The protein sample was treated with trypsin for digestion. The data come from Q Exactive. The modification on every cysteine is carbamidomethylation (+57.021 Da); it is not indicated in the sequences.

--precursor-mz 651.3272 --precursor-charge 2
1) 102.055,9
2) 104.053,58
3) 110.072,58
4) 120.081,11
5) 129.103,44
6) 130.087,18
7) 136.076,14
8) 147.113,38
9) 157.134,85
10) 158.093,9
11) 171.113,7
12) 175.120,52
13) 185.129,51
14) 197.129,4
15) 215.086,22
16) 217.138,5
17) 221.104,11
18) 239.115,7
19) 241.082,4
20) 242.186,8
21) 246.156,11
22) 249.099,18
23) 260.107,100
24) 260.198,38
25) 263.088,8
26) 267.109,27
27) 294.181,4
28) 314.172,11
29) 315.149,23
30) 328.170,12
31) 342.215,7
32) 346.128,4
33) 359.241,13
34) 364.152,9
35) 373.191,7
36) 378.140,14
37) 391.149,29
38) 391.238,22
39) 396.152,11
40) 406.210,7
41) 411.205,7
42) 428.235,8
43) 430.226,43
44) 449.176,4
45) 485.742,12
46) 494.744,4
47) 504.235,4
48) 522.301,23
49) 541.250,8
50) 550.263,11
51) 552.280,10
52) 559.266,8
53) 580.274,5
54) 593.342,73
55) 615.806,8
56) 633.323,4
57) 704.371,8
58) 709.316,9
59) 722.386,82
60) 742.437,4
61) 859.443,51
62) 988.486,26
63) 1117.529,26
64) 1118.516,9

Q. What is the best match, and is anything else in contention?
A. ALEEHEAYLAR, 0.99

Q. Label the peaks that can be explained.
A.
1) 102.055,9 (imm(E))
2) 104.053,58 (unknown)
3) 110.072,58 (imm(H))
4) 120.081,11 (unknown)
5) 129.103,44 (unknown)
6) 130.087,18 (unknown)
7) 136.076,14 (imm(Y))
8) 147.113,38 (unknown)
9) 157.134,85 (a2)
10) 158.093,9 (y1-NH3)
11) 171.113,7 (unknown)
12) 175.120,52 (y1)
13) 185.129,51 (b2)
14) 197.129,4 (unknown)
15) 215.086,22 (unknown)
16) 217.138,5 (unknown)
17) 221.104,11 (unknown)
18) 239.115,7 (int EH-CO)
19) 241.082,4 (unknown)
20) 242.186,8 (unknown)
21) 246.156,11 (y2)
22) 249.099,18 (int EH-H2O)
23) 260.107,100 (unknown)
24) 260.198,38 (unknown)
25) 263.088,8 (unknown)
26) 267.109,27 (int EH)
27) 294.181,4 (unknown)
28) 314.172,11 (b3)
29) 315.149,23 (unknown)
30) 328.170,12 (unknown)
31) 342.215,7 (y3-NH3)
32) 346.128,4 (unknown)
33) 359.241,13 (y3)
34) 364.152,9 (int EAY)
35) 373.191,7 (unknown)
36) 378.140,14 (int EEH-H2O)
37) 391.149,29 (unknown)
38) 391.238,22 (unknown)
39) 396.152,11 (int EEH)
40) 406.210,7 (unknown)
41) 411.205,7 (unknown)
42) 428.235,8 (unknown)
43) 430.226,43 (y7++)
44) 449.176,4 (unknown)
45) 485.742,12 (y8-H2O++)
46) 494.744,4 (y8++)
47) 504.235,4 (unknown)
48) 522.301,23 (y4)
49) 541.250,8 (unknown)
50) 550.263,11 (y9-H2O++)
51) 552.280,10 (a5)
52) 559.266,8 (y9++)
53) 580.274,5 (b5)
54) 593.342,73 (y5)
55) 615.806,8 (y10++)
56) 633.323,4 (unknown)
57) 704.371,8 (y6-H2O)
58) 709.316,9 (b6)
59) 722.386,82 (y6)
60) 742.437,4 (unknown)
61) 859.443,51 (y7)
62) 988.486,26 (y8)
63) 1117.529,26 (y9)
64) 1118.516,9 (unknown)